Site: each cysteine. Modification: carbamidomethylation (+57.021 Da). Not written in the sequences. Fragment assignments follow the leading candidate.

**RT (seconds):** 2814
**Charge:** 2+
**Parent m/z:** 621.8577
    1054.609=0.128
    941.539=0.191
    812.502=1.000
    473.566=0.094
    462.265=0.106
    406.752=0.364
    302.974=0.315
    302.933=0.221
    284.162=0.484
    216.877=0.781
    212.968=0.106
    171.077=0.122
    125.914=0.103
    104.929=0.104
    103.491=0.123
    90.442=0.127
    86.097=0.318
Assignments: y7 812.502, y7^2 406.752, y8 941.539, y9 1054.609, y8-H2O^2 462.265, b2-H2O 171.077, b3-H2O 284.162, imm L/I 86.097
Call: STLEPVEKALR
Chance of being right: 0.90
Mods: none | Elemental formula: C54H95N15O18 | Calculated monoisotopic mass: 1241.6980 Da | Precursor mass error: +2.3 ppm | Matched intensity: 58% | Observed mass: 1241.701 Da | Residues whose order the peaks leave open: S1-T2, P5-R11

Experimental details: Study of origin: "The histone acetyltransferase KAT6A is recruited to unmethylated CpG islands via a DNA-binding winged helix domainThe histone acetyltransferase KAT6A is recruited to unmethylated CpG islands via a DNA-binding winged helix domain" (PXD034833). Sample origin: Homo sapiens. The sample: strain: HEK293; material: cells; extract: FLAG immunoprecipitation. Enzyme: trypsin. Run on Q Exactive HF, fragmented with HCD.